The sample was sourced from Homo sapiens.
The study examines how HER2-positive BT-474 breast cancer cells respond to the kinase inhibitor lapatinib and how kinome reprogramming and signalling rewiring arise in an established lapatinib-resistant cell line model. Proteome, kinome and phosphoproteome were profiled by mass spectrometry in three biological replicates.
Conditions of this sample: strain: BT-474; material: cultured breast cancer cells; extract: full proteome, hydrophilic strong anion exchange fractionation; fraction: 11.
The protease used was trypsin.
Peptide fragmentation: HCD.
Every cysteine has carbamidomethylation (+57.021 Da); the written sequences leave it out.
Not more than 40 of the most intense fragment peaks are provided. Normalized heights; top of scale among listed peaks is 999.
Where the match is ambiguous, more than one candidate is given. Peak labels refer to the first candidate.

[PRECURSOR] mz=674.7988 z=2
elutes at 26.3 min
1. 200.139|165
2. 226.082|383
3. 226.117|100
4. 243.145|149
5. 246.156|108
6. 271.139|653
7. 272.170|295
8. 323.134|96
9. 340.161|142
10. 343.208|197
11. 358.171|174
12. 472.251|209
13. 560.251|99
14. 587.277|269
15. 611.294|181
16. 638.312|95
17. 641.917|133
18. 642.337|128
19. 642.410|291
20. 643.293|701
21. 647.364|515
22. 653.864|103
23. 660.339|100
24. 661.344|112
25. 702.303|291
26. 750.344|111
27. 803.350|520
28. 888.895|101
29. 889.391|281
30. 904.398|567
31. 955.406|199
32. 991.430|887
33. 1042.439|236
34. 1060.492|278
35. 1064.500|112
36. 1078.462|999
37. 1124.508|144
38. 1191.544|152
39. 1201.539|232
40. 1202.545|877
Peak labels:
272.170 → y2+ +PR
343.208 → y3+ +A
472.251 → y4+ +E
587.277 → y5+ +D
702.303 → y6+ +D
803.350 → y7+ +T
904.398 → y8+ +T
991.430 → y9+ +S
1078.462 → y10+ +S
1191.544 → y11+ +L
271.139 → b2+ +(carb)-NL
358.171 → b3+ +S
340.161 → b3-H2O+
243.145 → a2+
Call: (carb)-NLSSTTDDEAPR (99%)
Chemical formula: C52H85N17O25; Mass error: -5.3 ppm; Order taken from the database: P11-R12